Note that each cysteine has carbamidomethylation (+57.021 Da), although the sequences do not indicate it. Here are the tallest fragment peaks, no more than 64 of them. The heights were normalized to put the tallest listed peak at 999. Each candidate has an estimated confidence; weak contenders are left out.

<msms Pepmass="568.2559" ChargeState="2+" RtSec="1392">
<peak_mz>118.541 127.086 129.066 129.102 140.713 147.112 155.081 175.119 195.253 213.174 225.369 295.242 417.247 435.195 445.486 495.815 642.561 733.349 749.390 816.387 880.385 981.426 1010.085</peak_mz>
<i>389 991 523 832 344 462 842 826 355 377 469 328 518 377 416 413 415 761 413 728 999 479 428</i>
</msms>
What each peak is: 175.119 y(1)+ | 417.247 y(3)+ | 733.349 y(6)+ | 880.385 y(7)+ | 981.426 y(8)+ | 155.081 b(2)+ | 816.387 y(7)-CH4SO+ | 127.086 a(2)+
Possible sequences:
- GPTM(ox)NSDIER (prob. 99%)
Mods: oxidation on M4 | Monoisotopic mass: 1134.4975 Da | Mass error: -0.3 ppm | Cleavages seen: 5 of 9 | From protein: Heat shock protein STI1, putative (EHI_111810, C4M579) | Location: 379-388 | Precursor neutral mass: 1134.497 Da | Residues whose order the peaks leave open: G1-P2, N5-D7, I8-E9

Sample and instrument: Species: Entamoeba histolytica HM-1:IMSS. The sample: strain: HM-1:IMSS; material: trophozoites; genotype: HA-EhRacM overexpression; treatment: DSP crosslinking; medium: BIS medium; extract: anti-HA co-immunoprecipitation eluate. Protein digestion was performed with trypsin. Data were collected on Orbitrap Fusion Lumos.